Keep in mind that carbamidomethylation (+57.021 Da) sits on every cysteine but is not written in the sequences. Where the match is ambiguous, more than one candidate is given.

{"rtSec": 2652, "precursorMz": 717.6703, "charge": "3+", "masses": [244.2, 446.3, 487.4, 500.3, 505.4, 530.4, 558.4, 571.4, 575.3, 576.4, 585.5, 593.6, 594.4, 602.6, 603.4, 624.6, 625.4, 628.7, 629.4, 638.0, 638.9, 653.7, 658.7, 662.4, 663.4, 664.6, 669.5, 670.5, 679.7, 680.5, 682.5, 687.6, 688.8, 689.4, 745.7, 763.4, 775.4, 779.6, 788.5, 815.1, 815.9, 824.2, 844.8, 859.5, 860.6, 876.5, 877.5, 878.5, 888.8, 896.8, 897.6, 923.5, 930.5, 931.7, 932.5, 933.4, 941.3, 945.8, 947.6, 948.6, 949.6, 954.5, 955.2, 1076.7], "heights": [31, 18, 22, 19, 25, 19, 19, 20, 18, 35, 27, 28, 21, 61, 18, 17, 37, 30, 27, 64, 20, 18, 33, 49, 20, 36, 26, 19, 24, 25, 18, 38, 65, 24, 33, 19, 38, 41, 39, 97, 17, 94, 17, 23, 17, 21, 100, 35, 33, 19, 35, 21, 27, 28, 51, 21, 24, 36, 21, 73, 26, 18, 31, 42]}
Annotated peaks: y2 244.2, y4 446.3, b5-H2O 487.4, b5 505.4, b6-H2O or y5-NH3 558.4, y5 575.3, b6 576.4, b12²⁺ 602.6, b13²⁺ 638.0, y6 662.4, y6 13C 663.4, y13²⁺ 688.8, b15²⁺ 745.7, y7 763.4, b8 775.4, y15²⁺ 788.5, y16²⁺ 824.2, b9-NH3 or y8-H2O 859.5, b9 876.5, y8 877.5, y8 13C 878.5, y17²⁺ 897.6, y9-H2O or b10-NH3 930.5, y18²⁺ 941.3, b10 947.6, y9 948.6, y9 13C 949.6, b19²⁺ 954.5, y10 1076.7
First choice: AAQSFAQATAQQANTSESDPK (confidence 99%)
Formula: C88H139N27O36
Taxon: Mesomycoplasma hyopneumoniae
Measured neutral mass: 2149.989 Da

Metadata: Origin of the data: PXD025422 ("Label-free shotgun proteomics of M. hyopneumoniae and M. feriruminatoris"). Organisms in this study: Mesomycoplasma hyopneumoniae 232 and Mycoplasma feriruminatoris. Recorded for this sample: strain: 232; material: cells; medium: Hayflick medium without glucose with 0.5% sodium pyruvate; time: 48 h growth. Digestion was done with trypsin. Mass spectrometer LTQ Orbitrap Velos, fragmentation CID. MS2 resolution: low (0.5 m/z tolerance).